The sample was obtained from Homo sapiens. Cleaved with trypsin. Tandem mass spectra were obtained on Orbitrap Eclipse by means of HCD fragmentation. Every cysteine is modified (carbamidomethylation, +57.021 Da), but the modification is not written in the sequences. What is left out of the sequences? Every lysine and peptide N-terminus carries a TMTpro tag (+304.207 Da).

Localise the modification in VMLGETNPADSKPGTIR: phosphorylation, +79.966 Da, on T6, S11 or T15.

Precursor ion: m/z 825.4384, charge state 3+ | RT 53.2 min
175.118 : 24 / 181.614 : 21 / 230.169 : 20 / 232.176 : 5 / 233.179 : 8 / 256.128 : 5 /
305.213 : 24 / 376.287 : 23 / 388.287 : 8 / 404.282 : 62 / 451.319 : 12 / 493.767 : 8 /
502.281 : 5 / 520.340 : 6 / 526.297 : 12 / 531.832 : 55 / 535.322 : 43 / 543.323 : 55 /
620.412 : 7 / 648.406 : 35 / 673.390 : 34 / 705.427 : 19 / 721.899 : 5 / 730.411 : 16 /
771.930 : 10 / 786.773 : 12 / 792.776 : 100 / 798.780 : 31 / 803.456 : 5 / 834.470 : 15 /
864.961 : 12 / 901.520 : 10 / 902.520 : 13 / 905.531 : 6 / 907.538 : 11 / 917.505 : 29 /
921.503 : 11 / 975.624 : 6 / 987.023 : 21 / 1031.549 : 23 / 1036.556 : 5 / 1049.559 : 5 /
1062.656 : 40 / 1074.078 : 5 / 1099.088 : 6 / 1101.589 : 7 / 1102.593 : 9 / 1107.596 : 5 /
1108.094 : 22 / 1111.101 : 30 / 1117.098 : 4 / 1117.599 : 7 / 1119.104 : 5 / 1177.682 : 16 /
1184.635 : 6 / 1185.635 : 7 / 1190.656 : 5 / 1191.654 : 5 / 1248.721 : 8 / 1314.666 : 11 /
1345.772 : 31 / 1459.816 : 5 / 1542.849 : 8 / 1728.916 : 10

The modification must be on T6, not on S11, to fit y7++ at 531.832, y10++ at 673.390 and y7 at 1062.656. Agreement with y7++ at 531.832, y5 at 543.323 and y7 at 1062.656 is found for T6 but not for T15. The site is T6: VMLGET(+79.97)NPADSKPGTIR.

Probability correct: 0.99
Fragment annotation:
y1: 175.118
int(PGT): 256.128
cleaved tag: 305.213
a1: 376.287
b1: 404.282
int(SK): 520.340
y5-NH3: 526.297
y7++: 531.832
b2: 535.322
y5: 543.323
a3: 620.412
b3: 648.406
y10++: 673.390
b4: 705.427
y11-NH3++: 721.899
y11++: 730.411
y12-H3PO4++: 771.930
prec-H3PO4+++: 792.776
int(PADSK): 803.456
b5: 834.470
y14-H3PO4++: 864.961
b6-H3PO4: 917.505
y15-H3PO4++: 921.503
y6: 975.624
y16-H3PO4++: 987.023
b7-H3PO4: 1031.549
y7: 1062.656
y8: 1177.682
y9: 1248.721
b10-H3PO4: 1314.666
y10: 1345.772
y11: 1459.816
y12-H3PO4: 1542.849
y14-H3PO4: 1728.916